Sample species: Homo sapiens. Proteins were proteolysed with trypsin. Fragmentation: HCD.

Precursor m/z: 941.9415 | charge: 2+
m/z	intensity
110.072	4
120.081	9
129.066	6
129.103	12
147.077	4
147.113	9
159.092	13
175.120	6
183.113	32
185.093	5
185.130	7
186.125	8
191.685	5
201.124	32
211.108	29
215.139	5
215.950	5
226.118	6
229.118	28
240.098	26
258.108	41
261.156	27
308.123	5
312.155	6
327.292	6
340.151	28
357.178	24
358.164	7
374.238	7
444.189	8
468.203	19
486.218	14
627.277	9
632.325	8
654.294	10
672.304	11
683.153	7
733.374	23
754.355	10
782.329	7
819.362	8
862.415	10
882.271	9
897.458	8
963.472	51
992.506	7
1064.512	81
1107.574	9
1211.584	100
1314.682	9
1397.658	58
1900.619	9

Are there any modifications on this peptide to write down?
Yes; deamidation on Q9.

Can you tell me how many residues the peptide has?
15 amino acid residues.

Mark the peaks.
147.113 y1+ +K | 261.156 y2+ +N | 374.238 y3+ +L | 632.325 y5+ +EE | 733.374 y6+ +T | 862.415 y7+ +Q(+0.98) | 963.472 y8+ +T | 1064.512 y9+ +T | 1211.584 y10+ +F | 1397.658 y11+ +W | 229.118 b2+ +EV | 358.164 b3+ +E | 486.218 b4+ +Q | 672.304 b5+ +W | 819.362 b6+ +F | 129.103 y1-H2O+ | 754.355 y12-H2O++ | 211.108 b2-H2O+ | 340.151 b3-H2O+ | 468.203 b4-H2O+ | 654.294 b5-H2O+ | 201.124 a2+ | 240.098 int. EQ-H2O | 258.108 int. EQ | 357.178 int. VEQ | 444.189 int. EQW | 120.081 immonium F | 159.092 immonium W

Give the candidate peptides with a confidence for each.
* EVEQWFTTQ(+0.98)TEELNK [0.99]

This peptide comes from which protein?
Keratin, type I cuticular Ha1 (KRT31, Q15323), residues 242 to 256.

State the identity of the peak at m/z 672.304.
The ion at m/z 672.304 is b5+, corresponding to the first 5 residues (EVEQW), charge 1+.

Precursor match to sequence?
The calculated m/z comes out at 941.9389, for an error of +2.8 ppm.